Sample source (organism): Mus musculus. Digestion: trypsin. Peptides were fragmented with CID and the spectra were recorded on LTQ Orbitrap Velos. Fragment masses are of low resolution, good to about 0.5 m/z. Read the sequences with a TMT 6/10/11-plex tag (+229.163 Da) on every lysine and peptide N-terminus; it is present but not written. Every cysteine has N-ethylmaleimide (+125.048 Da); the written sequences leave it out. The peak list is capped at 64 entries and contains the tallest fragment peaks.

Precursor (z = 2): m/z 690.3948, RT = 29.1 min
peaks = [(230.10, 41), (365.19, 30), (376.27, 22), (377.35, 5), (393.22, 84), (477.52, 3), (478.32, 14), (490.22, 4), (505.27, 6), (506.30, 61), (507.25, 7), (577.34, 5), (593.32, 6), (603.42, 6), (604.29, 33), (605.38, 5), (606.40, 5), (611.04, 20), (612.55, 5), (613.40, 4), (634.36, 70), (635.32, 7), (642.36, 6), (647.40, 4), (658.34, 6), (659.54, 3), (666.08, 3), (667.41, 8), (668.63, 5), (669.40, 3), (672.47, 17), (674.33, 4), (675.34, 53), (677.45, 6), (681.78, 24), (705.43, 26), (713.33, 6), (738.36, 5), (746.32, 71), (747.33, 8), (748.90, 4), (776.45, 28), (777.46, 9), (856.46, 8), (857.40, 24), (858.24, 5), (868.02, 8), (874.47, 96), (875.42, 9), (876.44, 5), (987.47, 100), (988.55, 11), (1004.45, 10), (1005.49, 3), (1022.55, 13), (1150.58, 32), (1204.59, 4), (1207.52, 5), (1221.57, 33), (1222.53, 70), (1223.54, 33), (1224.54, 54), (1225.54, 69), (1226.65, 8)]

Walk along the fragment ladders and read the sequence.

Neutral precursor mass: 1378.775 Da, from m/z 690.3948 at charge 2+.

The y-ion series, read from the C-terminus, with a start of 19.018 (water plus a proton):
y1 376.27: +357.25 = K(+229.16)
y2 604.29: +228.02 = C(+125.05)
y3 675.34: +71.05 = A
y4 746.32: +70.98 = A
y5 874.47: +128.15 = Q
y6 987.47: +113.00 = L/I
Taking the last y ion from MH+ leaves 392.31 = Y with the terminal +229.16

b ladder, read from the N-terminal end, beginning with a proton (1.007):
b1 393.22: +392.21 = Y with the terminal +229.16
b2 506.30: +113.08 = L/I
b3 634.36: +128.06 = Q
b4 705.43: +71.07 = A
b5 776.45: +71.02 = A
b6 1004.45: +228.00 = C(+125.05)
Difference between MH+ less water and the last b ion: 357.32 = K(+229.16)

The peptide in the match is YIQAACK, at 1378.768 Da by calculation. Caveat: nothing in these steps tells L from I.

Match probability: 0.99
Interpreted peaks: [(987.47, "y6"), (874.47, "y5"), (393.22, "b1"), (746.32, "y4"), (634.36, "b3"), (506.30, "b2"), (675.34, "y3"), (604.29, "y2"), (365.19, "a1"), (776.45, "b5"), (705.43, "b4"), (857.40, "y5-NH3"), (376.27, "y1"), (478.32, "a2"), (988.55, "y6 M+1"), (1004.45, "b6"), (777.46, "b5 M+1"), (875.42, "y5 M+1"), (856.46, "y5-H2O"), (747.33, "y4 M+1"), (507.25, "b2 M+1"), (635.32, "b3 M+1"), (677.45, "a4"), (658.34, "y3-NH3"), (377.35, "y1 M+1"), (606.40, "a3"), (858.24, "y5-NH3 M+1"), (605.38, "y2 M+1"), (1005.49, "b6 M+1")]